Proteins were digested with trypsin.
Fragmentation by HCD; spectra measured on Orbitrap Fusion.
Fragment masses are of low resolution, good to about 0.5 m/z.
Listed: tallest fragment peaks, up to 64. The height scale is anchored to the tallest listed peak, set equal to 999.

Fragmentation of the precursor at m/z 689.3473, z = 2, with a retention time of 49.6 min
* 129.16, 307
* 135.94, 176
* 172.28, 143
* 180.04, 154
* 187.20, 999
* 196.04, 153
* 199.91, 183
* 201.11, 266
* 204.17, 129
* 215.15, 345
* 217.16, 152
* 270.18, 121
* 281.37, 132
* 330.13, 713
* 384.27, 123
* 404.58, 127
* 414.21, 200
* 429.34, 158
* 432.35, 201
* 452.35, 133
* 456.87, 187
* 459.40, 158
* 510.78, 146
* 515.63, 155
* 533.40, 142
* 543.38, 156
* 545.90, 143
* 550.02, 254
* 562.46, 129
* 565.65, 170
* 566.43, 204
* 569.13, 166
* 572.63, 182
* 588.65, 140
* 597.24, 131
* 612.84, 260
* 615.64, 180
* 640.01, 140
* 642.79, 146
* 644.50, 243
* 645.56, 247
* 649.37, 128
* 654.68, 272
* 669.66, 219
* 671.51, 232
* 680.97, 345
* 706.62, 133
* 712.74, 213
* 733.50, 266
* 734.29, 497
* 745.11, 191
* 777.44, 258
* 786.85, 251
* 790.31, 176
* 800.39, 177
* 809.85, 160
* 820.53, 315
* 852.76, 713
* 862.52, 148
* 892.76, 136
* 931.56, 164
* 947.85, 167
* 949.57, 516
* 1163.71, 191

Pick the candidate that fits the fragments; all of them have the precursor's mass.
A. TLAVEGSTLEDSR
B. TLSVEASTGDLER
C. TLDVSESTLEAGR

C
Matched b and y ion counts: 4 for A, 3 for B and 9 for C.

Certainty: 99%
Peak identities:
187.20 a2
330.13 b3
949.57 y9
215.15 b2
733.50 y7
645.56 b6
432.35 y4
414.21 y4-H2O
1163.71 y11
931.56 y9-H2O
429.34 b4
862.52 y8